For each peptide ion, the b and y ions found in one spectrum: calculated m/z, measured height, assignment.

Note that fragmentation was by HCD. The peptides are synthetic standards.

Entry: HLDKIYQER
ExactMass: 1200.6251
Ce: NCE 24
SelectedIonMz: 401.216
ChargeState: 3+
mz: [175.119, 251.150, 298.145, 304.182, 366.177, 418.735, 432.220, 476.248, 494.272, 532.790, 595.283, 708.367]
i: [12, 29, 12, 18, 12, 12, 47, 24, 29, 29, 100, 12]
label: ["y1", "b2", "y4++", "b5++", "b3", "y6++", "y3", "y7++", "b4", "y8++", "y4", "y5"]

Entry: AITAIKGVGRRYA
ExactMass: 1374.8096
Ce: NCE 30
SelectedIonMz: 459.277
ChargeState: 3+
mz: [185.128, 286.176, 389.720, 453.767, 470.297, 510.309, 545.828, 565.320, 596.352, 622.342, 652.893]
i: [8, 2, 2, 6, 1, 10, 18, 1, 100, 3, 4]
label: ["b2", "b3", "y7++", "y8++", "b5", "y9++", "y10++", "y4", "y11++", "y5", "y12++"]

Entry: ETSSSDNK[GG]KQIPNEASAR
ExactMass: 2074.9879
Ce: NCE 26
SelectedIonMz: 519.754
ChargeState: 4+
mz: [167.098, 175.119, 202.616, 231.098, 246.156, 333.188, 372.685, 404.225, 429.227, 452.585, 490.599, 515.250, 528.941, 533.268, 557.304, 557.952, 586.962, 615.973, 647.311, 649.656, 666.823, 744.363, 792.908, 836.424]
i: [4, 4, 3, 7, 12, 100, 33, 67, 2, 1, 3, 9, 3, 32, 4, 13, 13, 37, 18, 8, 3, 28, 2, 2]
label: ["y3++", "y1", "y4++", "b2", "y2", "y3", "y7++", "y4", "y8++", "y11+++", "y12+++", "b13+++", "y13+++", "y5", "y10++", "y14+++", "y15+++", "y16+++", "y6", "y17+++", "b11++", "y7", "y13++", "y14++"]

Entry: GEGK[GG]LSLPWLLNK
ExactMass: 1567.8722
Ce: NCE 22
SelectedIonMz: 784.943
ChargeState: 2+
mz: [147.113, 261.156, 374.240, 486.231, 487.324, 599.315, 663.401, 673.403, 686.347, 691.911, 711.891, 756.433, 770.456, 799.431, 883.540, 896.484, 970.572, 1082.563, 1083.656, 1195.647, 1308.731, 1382.815, 1422.774]
i: [6, 31, 23, 42, 12, 49, 10, 3, 16, 49, 2, 10, 100, 70, 20, 2, 67, 8, 56, 18, 20, 1, 5]
label: ["y1", "y2", "y3", "b4", "y4", "b5", "y10++", "y5", "b6", "y11++", "b12++", "y12++", "y6", "b7", "y7", "b8", "y8", "b9", "y9", "b10", "b11", "y11", "b12"]

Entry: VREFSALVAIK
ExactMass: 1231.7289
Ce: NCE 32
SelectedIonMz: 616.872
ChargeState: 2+
mz: [147.113, 256.177, 260.197, 331.234, 402.224, 430.302, 451.758, 487.277, 690.357, 803.441, 902.509, 973.547, 977.567, 1086.631]
i: [49, 2, 36, 27, 22, 7, 27, 11, 24, 76, 42, 100, 4, 29]
label: ["y1", "b2", "y2", "y3", "b7++", "y4", "b8++", "b9++", "b6", "b7", "b8", "b9", "y9", "b10"]

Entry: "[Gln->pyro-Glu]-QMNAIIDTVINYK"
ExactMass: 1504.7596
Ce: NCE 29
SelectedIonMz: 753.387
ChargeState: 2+
mz: [147.113, 243.080, 310.176, 357.123, 424.219, 428.160, 537.303, 541.244, 636.372, 654.328, 737.419, 852.446, 965.530, 1078.614]
i: [12, 4, 5, 77, 21, 100, 15, 32, 8, 6, 12, 49, 87, 21]
label: ["y1", "b2", "y2", "b3", "y3", "b4", "y4", "b5", "y5", "b6", "y6", "y7", "y8", "y9"]

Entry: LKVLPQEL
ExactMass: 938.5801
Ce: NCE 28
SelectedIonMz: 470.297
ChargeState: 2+
mz: [132.102, 242.186, 261.145, 276.199, 340.229, 341.255, 389.203, 404.750, 454.339, 486.256, 551.392, 599.340, 679.450, 808.493, 826.503]
i: [35, 19, 6, 2, 8, 32, 5, 4, 47, 100, 3, 6, 19, 18, 5]
label: ["y1", "b2", "y2", "b5++", "b6++", "b3", "y3", "b7++", "b4", "y4", "b5", "y5", "b6", "b7", "y7"]

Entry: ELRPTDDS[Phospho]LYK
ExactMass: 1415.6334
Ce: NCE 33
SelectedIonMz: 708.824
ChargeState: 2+
mz: [147.113, 310.176, 353.146, 399.235, 423.260, 597.336, 712.362, 827.389]
i: [100, 100, 5, 39, 6, 7, 64, 39]
label: ["y1", "y2", "y5++", "b3", "y3", "b5", "b6", "b7"]

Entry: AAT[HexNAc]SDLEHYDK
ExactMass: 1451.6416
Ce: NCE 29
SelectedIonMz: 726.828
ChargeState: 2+
mz: [143.081, 147.113, 262.140, 425.203, 503.727, 562.262, 691.305, 804.389, 919.416, 1006.448]
i: [29, 15, 9, 18, 9, 100, 34, 53, 26, 63]
label: ["b2", "y1", "y2", "y3", "y8++", "y4", "y5", "y6", "y7", "y8"]

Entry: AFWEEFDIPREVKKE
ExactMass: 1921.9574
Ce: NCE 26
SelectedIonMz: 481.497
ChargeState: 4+
mz: [148.060, 219.113, 252.163, 276.155, 295.843, 333.538, 371.880, 404.250, 405.192, 420.903, 443.261, 463.917, 499.803, 506.931, 534.235, 557.317, 568.958, 617.981, 630.851, 663.277, 695.372, 759.894, 885.515, 925.373]
i: [9, 41, 7, 17, 2, 11, 2, 2, 9, 17, 94, 2, 56, 6, 11, 100, 98, 7, 67, 13, 80, 57, 6, 4]
label: ["y1", "b2", "y4++", "y2", "y7+++", "y8+++", "y9+++", "y3", "b3", "y10+++", "y7++", "y11+++", "y8++", "y12+++", "b4", "y9++", "y13+++", "y14+++", "y10++", "b5", "y11++", "y12++", "y7", "b7"]